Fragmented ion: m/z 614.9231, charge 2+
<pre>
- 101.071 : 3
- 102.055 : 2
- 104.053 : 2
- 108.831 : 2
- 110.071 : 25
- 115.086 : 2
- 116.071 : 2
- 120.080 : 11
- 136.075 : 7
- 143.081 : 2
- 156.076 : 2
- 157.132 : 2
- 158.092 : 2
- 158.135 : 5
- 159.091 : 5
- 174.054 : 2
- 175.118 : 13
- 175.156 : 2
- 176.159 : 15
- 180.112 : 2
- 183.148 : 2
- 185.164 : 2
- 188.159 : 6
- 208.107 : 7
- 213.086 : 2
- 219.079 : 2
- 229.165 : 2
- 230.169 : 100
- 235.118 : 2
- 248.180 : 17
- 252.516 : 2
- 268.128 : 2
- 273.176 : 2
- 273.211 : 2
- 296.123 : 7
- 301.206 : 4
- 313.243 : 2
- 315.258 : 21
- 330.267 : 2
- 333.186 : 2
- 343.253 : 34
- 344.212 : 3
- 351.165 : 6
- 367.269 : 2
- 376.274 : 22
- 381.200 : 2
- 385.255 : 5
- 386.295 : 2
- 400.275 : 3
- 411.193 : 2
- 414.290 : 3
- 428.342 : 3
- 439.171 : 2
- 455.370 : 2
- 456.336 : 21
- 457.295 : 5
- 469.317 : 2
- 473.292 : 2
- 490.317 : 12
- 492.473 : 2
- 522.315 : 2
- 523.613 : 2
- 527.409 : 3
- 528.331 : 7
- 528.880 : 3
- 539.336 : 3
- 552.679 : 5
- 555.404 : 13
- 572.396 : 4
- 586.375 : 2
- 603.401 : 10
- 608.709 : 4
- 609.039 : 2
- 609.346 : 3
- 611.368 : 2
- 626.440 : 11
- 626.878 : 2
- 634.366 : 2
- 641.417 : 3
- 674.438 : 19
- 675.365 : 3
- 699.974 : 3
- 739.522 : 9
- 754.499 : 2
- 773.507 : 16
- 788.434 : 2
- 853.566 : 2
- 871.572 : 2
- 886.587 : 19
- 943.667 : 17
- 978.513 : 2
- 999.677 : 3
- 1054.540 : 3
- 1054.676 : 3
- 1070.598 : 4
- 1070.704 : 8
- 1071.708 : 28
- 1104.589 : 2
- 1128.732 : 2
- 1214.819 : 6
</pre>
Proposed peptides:
  (tmt)-IIVAINK(tmt) [0.60]
  (tmt)-LIVAINK(tmt) [0.30]
Leucine and isoleucine cannot be told apart here.
Observed mass: 1227.832 Da
Peak identities for the first candidate: [(376.274, "y1 +K(tmt)"), (490.317, "y2 +N"), (603.401, "y3 +I"), (674.438, "y4 +A"), (773.507, "y5 +V"), (886.587, "y6 +I"), (343.253, "b1 +(tmt)-I"), (456.336, "b2 +I"), (555.404, "b3 +V"), (626.440, "b4 +A"), (739.522, "b5 +I"), (853.566, "b6 +N"), (473.292, "y2-NH3"), (586.375, "y3-NH3"), (315.258, "a1"), (428.342, "a2"), (527.409, "a3"), (230.169, "tag ion")]

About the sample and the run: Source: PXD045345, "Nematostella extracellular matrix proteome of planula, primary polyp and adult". Source organism: Nematostella vectensis. Recorded for this sample: material: decellularized mesoglea (extracellular matrix). The digesting enzyme was trypsin. Recorded on Q Exactive.